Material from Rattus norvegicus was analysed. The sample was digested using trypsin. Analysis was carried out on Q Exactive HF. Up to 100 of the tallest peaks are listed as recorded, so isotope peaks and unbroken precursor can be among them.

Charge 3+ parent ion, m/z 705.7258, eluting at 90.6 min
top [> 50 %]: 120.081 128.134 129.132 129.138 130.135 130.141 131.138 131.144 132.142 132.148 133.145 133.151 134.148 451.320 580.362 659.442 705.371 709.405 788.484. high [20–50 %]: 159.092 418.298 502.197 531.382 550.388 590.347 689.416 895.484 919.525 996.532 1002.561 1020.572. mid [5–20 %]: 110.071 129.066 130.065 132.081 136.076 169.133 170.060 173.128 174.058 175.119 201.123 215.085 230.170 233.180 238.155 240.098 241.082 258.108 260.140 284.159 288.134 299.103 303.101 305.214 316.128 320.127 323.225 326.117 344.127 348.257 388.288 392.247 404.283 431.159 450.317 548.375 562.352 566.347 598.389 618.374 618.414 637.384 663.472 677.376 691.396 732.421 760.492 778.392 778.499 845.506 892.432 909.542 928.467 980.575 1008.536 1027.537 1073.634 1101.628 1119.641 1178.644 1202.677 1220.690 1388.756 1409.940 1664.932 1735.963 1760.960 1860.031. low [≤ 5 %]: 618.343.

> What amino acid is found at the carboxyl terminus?
Lysine (K)

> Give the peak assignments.
128.13 (tag reporter); 129.13 (tag reporter); 129.14 (tag reporter); 130.14 (tag reporter); 130.14 (tag reporter); 131.14 (tag reporter); 131.14 (tag reporter); 132.14 (tag reporter); 132.15 (tag reporter); 133.15 (tag reporter); 133.15 (tag reporter); 134.15 (tag reporter); 159.09 (Imm-W); 173.13 (int. TV-CO); 201.12 (int. TV); 240.10 (int. QE-H2O); 258.11 (int. QE); 260.14 (int. TW-CO); 288.13 (int. TW); 305.21 (cleaved tag); 316.13 (int. WE); 418.30 (b1); 451.32 (y1); 531.38 (b2); 562.35 (y2-H2O); 580.36 (y2); 659.44 (b3); 691.40 (y3-H2O); 709.41 (y3); 760.49 (a4); 788.48 (b4); 895.48 (y4); 919.53 (b5); 996.53 (y5); 1002.56 (b6-H2O); 1020.57 (b6); 1101.63 (b7-H2O); 1119.64 (b7); 1178.64 (y7-H2O); 1202.68 (b8-H2O); 1220.69 (b8); 1388.76 (b9-H2O)

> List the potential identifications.
1. [TMTpro]-LIQEMTVTWEEK[TMTpro] | 0.99

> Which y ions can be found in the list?
y1, y2, y3, y4 and y5.

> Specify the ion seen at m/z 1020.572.
The ion at m/z 1020.572 is b6, corresponding to the first 6 residues (LIQEMT), charge 1+.

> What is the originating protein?
Kinesin family member 13B (Kif13b, A0ABK0LK29), residues 477 to 488.

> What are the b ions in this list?
b1, b2, b3, b4, b5, b6, b7 and b8.